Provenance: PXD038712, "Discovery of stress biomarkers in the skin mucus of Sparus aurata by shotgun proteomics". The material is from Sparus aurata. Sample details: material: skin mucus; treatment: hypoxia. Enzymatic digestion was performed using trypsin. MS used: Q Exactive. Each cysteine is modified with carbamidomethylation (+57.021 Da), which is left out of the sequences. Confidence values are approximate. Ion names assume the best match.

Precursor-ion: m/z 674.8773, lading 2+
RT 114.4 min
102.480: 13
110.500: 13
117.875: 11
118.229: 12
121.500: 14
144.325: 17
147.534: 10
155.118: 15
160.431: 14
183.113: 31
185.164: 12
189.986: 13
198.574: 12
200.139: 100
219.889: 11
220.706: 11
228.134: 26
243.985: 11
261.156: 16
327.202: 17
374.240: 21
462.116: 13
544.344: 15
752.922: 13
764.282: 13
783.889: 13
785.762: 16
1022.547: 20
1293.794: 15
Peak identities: 200.14 (a2) | 228.13 (b2) | 261.16 (y2) | 327.20 (b3) | 374.24 (y3) | 544.34 (y5) | 1022.55 (y9)
Possible peptides:
  NLVDSYIGIINK	fairly high, 90%
PTMs: none
Formula: C61H101N15O19
Precursor error: +0.2 ppm
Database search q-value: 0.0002